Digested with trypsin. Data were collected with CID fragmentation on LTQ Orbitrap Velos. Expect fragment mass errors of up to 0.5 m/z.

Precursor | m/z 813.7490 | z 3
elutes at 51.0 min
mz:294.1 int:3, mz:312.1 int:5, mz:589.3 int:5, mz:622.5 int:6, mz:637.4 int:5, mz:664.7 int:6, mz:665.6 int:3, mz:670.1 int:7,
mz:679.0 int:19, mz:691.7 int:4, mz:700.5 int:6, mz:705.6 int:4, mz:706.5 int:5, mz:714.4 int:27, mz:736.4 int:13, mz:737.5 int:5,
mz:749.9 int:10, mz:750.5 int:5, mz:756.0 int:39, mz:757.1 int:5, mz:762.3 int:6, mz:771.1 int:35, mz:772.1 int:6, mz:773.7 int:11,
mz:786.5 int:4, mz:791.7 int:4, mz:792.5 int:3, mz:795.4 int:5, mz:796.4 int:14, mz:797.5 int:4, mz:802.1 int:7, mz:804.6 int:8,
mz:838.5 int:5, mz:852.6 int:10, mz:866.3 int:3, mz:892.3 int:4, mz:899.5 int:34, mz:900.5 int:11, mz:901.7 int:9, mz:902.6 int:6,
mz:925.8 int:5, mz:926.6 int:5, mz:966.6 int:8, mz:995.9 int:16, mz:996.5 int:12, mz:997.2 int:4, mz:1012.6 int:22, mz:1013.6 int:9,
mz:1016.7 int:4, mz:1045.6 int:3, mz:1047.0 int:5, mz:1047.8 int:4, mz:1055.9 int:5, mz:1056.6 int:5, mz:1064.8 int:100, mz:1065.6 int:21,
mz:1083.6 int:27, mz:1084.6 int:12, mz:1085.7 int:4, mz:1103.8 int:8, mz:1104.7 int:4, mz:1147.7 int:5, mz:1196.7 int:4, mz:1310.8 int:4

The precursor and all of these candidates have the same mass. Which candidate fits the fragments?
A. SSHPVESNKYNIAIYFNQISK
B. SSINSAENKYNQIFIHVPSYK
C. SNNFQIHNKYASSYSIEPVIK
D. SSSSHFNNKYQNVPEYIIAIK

Best fit: A
Matched fragment ions of the b and y series: 21 for A, 2 for B, 2 for C and 1 for D.

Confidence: confident, 99%
Fragment matches:
- y18++, 1064.8
- y19+++, 756.0
- b14++, 771.1
- y7+, 899.5
- b13++, 714.4
- y9+, 1083.6
- y8+, 1012.6
- b12++, 679.0
- y6+, 736.4
- y9+ isotope, 1084.6
- y7+ isotope, 900.5
- y19-H2O+++, 749.9
- b15++, 852.6
- y8+ isotope, 1013.6
- b11++, 622.5
- y5+, 589.3
- b8+, 838.5
- b18++, 1047.0
- b6+, 637.4
- b3+, 312.1
- y10+, 1196.7
- y11+, 1310.8